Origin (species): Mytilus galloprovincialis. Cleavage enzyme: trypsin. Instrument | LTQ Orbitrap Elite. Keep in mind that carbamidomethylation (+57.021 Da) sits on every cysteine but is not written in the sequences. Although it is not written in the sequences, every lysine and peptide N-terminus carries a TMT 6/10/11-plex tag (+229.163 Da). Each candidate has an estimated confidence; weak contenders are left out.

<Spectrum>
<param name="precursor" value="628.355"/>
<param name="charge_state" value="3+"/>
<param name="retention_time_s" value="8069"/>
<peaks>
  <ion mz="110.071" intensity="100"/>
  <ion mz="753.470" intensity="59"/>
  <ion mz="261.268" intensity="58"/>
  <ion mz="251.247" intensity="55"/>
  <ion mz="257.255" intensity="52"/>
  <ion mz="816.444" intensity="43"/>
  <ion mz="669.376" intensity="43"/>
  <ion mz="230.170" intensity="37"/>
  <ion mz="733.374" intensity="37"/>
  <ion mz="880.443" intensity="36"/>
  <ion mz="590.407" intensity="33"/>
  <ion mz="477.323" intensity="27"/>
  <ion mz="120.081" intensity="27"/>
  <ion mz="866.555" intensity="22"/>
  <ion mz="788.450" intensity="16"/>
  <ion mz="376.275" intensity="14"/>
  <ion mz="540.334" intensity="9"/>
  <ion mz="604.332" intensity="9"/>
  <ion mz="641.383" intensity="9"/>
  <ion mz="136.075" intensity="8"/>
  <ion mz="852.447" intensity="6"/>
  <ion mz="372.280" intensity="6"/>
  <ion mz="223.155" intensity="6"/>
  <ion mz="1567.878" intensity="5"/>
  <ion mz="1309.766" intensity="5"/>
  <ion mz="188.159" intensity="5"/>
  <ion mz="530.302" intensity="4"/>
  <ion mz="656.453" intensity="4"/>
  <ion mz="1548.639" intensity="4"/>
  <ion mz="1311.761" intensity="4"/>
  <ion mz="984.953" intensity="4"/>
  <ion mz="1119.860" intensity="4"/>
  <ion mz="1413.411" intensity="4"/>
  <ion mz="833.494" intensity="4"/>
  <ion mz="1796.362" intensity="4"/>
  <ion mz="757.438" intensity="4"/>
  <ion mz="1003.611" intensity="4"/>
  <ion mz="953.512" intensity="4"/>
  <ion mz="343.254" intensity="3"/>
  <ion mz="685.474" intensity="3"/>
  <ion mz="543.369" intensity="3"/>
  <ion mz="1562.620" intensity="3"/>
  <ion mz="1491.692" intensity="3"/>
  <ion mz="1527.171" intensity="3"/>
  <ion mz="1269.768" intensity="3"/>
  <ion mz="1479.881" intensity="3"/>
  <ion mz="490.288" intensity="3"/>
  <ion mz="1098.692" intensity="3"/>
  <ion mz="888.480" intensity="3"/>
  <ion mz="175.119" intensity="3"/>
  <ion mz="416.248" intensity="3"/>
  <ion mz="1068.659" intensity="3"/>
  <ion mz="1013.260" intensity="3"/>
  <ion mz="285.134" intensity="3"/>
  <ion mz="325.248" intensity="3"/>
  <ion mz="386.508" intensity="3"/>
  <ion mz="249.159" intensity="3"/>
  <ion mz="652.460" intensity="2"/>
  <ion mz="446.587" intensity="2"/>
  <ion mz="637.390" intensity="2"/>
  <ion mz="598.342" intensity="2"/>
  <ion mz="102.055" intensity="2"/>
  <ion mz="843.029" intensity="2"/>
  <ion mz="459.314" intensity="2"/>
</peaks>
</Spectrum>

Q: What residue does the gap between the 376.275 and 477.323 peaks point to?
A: The step is 101.048; threonine (T) has residue mass 101.048 and matches it.

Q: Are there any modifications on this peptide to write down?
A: Yes. Modification list: oxidation on M1.

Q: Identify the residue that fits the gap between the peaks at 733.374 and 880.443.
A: That is a gap of 147.069, so it matches phenylalanine (F) (residue mass 147.068).

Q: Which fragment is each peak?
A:
102.055 imm(E)
110.071 imm(H)
120.081 imm(F)
136.075 imm(Y)
230.170 whole tag
285.134 int(FH)
376.275 y1+
459.314 y2-H2O+
477.323 y2+
490.288 b2+
540.334 b3-CH4SO+
590.407 y3+
604.332 b3+
669.376 b4-CH4SO+
733.374 b4+
753.470 y4+
816.444 b5-CH4SO+
852.447 a5+
866.555 y5+
880.443 b5+
1003.611 y6+

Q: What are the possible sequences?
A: M(+15.99)INEFHIYLTK (0.99)